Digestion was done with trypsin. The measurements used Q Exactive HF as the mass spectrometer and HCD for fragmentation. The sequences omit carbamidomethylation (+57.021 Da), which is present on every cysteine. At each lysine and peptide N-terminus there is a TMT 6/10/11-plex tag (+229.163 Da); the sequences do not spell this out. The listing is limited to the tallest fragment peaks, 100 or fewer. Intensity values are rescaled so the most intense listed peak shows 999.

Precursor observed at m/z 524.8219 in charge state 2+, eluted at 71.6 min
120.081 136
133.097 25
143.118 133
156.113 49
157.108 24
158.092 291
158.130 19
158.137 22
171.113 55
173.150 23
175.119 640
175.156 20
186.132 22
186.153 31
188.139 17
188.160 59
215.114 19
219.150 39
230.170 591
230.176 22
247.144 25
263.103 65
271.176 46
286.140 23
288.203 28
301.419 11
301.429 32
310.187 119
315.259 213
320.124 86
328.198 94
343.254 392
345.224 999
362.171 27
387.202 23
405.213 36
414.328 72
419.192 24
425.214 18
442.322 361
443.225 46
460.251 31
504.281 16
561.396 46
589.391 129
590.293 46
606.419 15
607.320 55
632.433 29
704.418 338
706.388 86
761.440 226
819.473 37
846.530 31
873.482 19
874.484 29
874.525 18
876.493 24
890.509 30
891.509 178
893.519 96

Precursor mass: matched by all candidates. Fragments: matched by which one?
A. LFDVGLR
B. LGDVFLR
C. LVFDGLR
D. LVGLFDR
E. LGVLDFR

Best fit: C
Matched b and y fragment ions: 8 for A, 6 for B, 12 for C, 6 for D and 4 for E.

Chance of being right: 99%
What each peak is:
y1 175.119
y2 288.203
y3 345.224
y4 460.251
y5 607.320
y6 706.388
b1 343.254
b2 442.322
b3 589.391
b4 704.418
b5 761.440
b6 874.525
y1-H2O 157.108
y1-NH3 158.092
y2-NH3 271.176
y3-NH3 328.198
y4-NH3 443.225
y5-NH3 590.293
a1 315.259
a2 414.328
a3 561.396
a6 846.530
internal GL-CO 143.118
internal GL 171.113
internal VF-CO 219.150
internal VF 247.144
internal FD 263.103
internal DGL 286.140
internal FDG 320.124
internal VFD 362.171
internal VFDG 419.192
immonium F 120.081
whole tag 230.170